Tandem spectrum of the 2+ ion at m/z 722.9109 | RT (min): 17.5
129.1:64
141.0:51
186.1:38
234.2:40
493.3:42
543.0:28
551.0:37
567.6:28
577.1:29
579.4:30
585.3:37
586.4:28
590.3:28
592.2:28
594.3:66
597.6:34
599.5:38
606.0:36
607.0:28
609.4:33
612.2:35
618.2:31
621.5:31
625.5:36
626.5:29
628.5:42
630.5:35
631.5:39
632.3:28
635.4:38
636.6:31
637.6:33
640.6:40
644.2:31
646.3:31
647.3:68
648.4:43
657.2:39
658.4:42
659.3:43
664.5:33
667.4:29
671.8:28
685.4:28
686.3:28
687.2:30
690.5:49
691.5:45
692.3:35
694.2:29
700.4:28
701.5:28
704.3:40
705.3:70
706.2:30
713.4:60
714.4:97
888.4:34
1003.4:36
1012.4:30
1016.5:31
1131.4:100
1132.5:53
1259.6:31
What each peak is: y2 +SK at 234.2, y6 at 647.3, y9 +GAI at 888.4, y10 +Q at 1016.5, y11 +D at 1131.4, y12 +K at 1259.6, y12^2 at 630.5, b6 at 685.4, b9 +ITL at 1012.4, y1-H2O at 129.1, b6-H2O at 667.4, y11 iso1 at 1132.5
Assignment: K[Carbamidomethyl]KDQGAITLQASK
P(correct): 50%
Not ruled out: [Carbamidomethyl]-KKDQGAITLQASK (prob. 40%)
Protein: Profilin (A0A913XEW5); Residues: 95-107; Organism: Exaiptasia diaphana; Measured neutral mass: 1443.807 Da

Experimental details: Organism: Exaiptasia diaphana. The study asks how the identity of the dinoflagellate symbiont (native Breviolum minutum versus non-native Symbiodinium microadriaticum or Durusdinium trenchii) shapes the host proteome and metabolome response of the anemone Aiptasia to heat stress. Inoculated anemones were kept at control temperature or ramped to 32 °C, with 5 replicate jars per symbiont and temperature, and the host fraction was analysed. Host fraction separated from symbionts by centrifugation, freeze-dried; proteins from metabolite-extraction pellet by filter-aided prep (SDC, reduction, alkylation, trypsin), C18 desalting; nanoLC C18 gradient, Orbitrap Fusion Lumos DDA top-20 HCD, ion-trap MS2. Recorded for this sample: material: host tissue fraction (symbionts removed). The enzyme used for digestion was trypsin. Acquisition: HCD on Orbitrap Fusion Lumos. Fragment masses are of low resolution, good to about 0.5 m/z.